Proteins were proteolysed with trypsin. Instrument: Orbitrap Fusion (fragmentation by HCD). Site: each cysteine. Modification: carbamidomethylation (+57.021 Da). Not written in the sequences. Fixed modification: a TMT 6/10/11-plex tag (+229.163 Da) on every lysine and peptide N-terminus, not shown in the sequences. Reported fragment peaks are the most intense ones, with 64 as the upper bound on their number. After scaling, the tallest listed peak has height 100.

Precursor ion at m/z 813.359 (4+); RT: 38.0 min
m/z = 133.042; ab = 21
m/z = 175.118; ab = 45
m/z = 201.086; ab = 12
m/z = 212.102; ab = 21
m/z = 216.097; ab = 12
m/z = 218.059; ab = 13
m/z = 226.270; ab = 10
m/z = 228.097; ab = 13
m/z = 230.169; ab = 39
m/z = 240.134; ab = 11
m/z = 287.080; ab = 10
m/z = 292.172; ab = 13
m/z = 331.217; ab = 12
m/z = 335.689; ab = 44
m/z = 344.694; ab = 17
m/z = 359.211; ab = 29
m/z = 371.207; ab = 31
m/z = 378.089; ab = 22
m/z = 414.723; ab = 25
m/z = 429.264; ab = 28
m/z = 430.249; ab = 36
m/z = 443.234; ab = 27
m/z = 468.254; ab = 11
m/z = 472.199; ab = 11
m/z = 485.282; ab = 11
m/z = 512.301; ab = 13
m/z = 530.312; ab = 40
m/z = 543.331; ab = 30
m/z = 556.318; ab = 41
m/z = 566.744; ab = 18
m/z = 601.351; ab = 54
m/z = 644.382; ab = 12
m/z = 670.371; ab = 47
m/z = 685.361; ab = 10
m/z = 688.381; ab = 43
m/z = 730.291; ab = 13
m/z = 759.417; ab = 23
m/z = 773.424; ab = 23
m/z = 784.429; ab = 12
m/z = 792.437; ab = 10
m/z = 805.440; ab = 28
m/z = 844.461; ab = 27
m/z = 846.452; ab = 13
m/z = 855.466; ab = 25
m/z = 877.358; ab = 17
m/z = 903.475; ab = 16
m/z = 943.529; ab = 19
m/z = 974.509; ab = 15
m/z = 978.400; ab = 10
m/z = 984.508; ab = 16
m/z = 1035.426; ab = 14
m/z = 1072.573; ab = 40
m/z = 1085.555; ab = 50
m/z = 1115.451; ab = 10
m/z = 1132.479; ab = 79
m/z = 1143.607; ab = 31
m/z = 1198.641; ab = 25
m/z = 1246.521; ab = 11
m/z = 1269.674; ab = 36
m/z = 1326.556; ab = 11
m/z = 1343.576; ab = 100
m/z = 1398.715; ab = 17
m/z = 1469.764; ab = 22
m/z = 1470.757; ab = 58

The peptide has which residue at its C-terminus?
It is arginine (R).

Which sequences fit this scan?
* GAATASASGAAEDGACGCLPNPGTFEECHR - almost certain, 99%

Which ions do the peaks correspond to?
m/z 133.042: Imm-C(cam)
m/z 175.118: y1
m/z 201.086: y4+++
m/z 212.102: int(PN)
m/z 216.097: int(ASG)
m/z 218.059: int(CG)
m/z 228.097: y3-NH3++
m/z 230.169: whole tag
m/z 378.089: int(CGC)
m/z 429.264: b3
m/z 512.301: b4-H2O
m/z 530.312: b4
m/z 566.744: y9++
m/z 601.351: b5
m/z 670.371: b6-H2O
m/z 688.381: b6
m/z 730.291: y5
m/z 759.417: b7
m/z 846.452: b8
m/z 877.358: y6
m/z 903.475: b9
m/z 974.509: b10
m/z 978.400: y7
m/z 1035.426: y8
m/z 1115.451: y9-NH3
m/z 1132.479: y9
m/z 1246.521: y10
m/z 1326.556: y11-NH3
m/z 1343.576: y11

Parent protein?
Mitochondrial import receptor subunit TOM40 homolog (TOMM40, O96008), residues 59 to 88.